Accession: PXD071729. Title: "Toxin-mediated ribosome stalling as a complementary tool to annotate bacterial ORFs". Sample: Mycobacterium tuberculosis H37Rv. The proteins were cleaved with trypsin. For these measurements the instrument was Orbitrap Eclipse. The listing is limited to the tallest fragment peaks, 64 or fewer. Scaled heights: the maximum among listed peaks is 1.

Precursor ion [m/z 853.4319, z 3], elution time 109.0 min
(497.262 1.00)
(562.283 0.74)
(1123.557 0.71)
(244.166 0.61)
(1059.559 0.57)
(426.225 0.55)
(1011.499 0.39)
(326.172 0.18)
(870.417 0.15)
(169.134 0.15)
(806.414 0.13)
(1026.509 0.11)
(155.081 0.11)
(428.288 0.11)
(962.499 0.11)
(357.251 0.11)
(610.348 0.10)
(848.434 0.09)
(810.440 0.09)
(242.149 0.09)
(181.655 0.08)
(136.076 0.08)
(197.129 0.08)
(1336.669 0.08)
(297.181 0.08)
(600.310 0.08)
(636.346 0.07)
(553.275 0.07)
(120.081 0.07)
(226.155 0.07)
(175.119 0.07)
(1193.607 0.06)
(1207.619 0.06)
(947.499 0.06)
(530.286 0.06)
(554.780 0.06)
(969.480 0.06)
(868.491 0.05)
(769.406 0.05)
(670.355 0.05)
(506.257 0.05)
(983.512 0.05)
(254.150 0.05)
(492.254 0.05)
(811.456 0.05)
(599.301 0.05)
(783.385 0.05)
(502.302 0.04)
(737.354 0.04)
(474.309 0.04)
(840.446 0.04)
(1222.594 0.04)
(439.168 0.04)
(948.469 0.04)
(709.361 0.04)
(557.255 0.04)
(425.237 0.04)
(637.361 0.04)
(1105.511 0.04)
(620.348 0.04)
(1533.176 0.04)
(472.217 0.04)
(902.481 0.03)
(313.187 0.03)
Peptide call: AGLFLAM(+15.99)QYPVEVPGVSM(+15.99)SNFLR - 99%
PTMs: oxidation on M7 and oxidation on M18
From protein: Probable conserved ATP-binding protein ABC transporter (Rv1463, O53154)
Observed mass: 2557.274 Da
Residues whose order the peaks leave open: A1-L3, F4-L5, A6-Q8, P10-V11, S19-L22
Labelled peaks: Imm-F 120.081 | Imm-Y 136.076 | y1 175.119 | b3 242.149 | int. VPG 254.150 | int. PVE 326.172 | int. PVEV 425.237 | int. M(+15.99)QY 439.168 | a5 474.309 | b5 502.302 | y10-CH4SO(2+) 530.286 | y10-H2O(2+) 553.275 | y10(2+) 562.283 | y5 636.346 | y6 783.385 | y7-CH4SO 806.414 | b8 848.434 | y7 870.417 | b9-CH4SO 947.499 | y8 969.480 | b9 1011.499 | y9 1026.509 | y10-CH4SO 1059.559 | y10 1123.557 | b11 1207.619 | b12 1336.669